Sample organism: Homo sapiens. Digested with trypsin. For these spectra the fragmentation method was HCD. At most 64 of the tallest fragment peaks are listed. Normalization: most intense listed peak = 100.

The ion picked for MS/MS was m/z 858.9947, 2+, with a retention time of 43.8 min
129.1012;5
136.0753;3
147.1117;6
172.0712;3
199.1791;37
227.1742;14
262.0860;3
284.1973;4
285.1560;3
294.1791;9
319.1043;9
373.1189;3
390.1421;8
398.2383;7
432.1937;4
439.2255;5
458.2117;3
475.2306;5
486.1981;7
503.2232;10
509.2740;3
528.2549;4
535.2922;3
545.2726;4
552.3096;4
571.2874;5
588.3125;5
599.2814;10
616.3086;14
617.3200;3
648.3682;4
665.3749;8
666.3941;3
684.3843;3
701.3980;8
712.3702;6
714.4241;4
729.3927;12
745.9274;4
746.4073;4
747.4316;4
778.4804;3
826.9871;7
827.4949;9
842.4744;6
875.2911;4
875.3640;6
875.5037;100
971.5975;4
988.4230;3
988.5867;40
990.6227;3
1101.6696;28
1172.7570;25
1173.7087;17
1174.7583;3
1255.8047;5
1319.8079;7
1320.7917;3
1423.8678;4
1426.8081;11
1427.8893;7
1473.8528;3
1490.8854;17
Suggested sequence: LIGNM(ox)ALLPIRSQFK
How sure: 99%
PTMs: oxidation on M5
Mass error: -0.5 ppm
Intensity explained: 67%
Protein: Actin-related protein 2/3 complex subunit 3 (ARPC3, O15145)
Location: 15-29
Organism: Homo sapiens
Order not shown by the fragments: P9-I10, S12-Q13
Peak annotations:
  147.1117 y1 +K
  294.1791 y2 +F
  509.2740 y4 +SQ
  665.3749 y5 +R
  875.5037 y7 +PI
  988.5867 y8 +L
  1101.6696 y9 +L
  227.1742 b2 +LI
  284.1973 b3 +G
  398.2383 b4 +N
  545.2726 b5 +M(ox)
  616.3086 b6 +A
  729.3927 b7 +L
  842.4744 b8 +L
  129.1012 y1-H2O
  1426.8081 y13-CH4SO
  552.3096 b6-CH4SO
  599.2814 b6-NH3
  712.3702 b7-NH3
  778.4804 b8-CH4SO
  199.1791 a2
  588.3125 a6
  701.3980 a7
  826.9871 precursor-CH4SO++
  172.0712 internal GN
  262.0860 internal NM(ox)
  285.1560 internal IGN
  319.1043 internal GNM(ox)
  390.1421 internal GNM(ox)A
  827.4949 precursor-CH4SO++ iso1